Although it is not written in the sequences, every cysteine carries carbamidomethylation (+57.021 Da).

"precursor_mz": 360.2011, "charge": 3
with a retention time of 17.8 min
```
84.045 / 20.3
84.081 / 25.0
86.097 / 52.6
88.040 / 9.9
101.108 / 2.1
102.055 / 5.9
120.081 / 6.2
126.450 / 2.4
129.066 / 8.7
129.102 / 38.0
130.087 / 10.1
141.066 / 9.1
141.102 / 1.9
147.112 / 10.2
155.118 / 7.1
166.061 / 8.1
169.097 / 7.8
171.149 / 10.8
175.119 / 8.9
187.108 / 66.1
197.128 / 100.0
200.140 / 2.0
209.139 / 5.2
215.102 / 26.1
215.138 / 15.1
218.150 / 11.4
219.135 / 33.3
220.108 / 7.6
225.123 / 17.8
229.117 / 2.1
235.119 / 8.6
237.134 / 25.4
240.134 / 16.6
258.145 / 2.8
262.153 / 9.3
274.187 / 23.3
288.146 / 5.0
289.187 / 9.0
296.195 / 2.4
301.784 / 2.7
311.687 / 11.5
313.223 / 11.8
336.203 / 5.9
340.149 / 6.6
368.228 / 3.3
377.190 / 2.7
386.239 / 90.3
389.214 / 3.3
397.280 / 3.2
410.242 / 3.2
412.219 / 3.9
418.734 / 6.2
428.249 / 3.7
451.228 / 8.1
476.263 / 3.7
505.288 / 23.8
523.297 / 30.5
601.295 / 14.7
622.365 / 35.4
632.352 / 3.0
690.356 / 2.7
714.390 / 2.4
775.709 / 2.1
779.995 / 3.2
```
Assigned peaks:
y1 +K: 147.112
y2 +A: 218.150
y3 +A: 289.187
y4 +P: 386.239
y5 +H: 523.297
y5²⁺: 262.153
y6 +V: 622.365
y6²⁺: 311.687
y8²⁺ +DV: 418.734
y1-H2O: 129.102
y1-NH3: 130.087
y2-H2O: 200.140
y4-H2O: 368.228
b2-H2O: 225.123
b3-H2O: 340.149
a1: 102.055
a2: 215.138
internal PAA: 240.134
internal VVH: 336.203
internal HPAA: 377.190
internal DVVH: 451.228
immonium E-H2O: 84.045
immonium K-NH3: 84.081
immonium L/I: 86.097
immonium D: 88.040
immonium K: 101.108
Candidate: ELDVVHPAAK
Confidence: 0.99
Runners-up: nothing close
Modifications: none | Molecular formula: C48H79N13O15 | Calculated mass: 1077.5819 Da | Intensity explained: 49% | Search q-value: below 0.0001 | Protein match: T-complex protein 1 subunit theta (SMACR_01988, A0A8S8ZQT0) | Organism: Sordaria macrospora

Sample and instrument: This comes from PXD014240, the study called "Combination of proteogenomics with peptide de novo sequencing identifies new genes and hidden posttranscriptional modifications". Origin (species): Sordaria macrospora. Experimental condition: strain: R19027 (wild type); genotype: wild type; genome: PRJNA391581; material: mycelium; time: 7 days; medium: BMM liquid medium; method: trypsin digestion, pH 8. Protein digestion was performed with trypsin.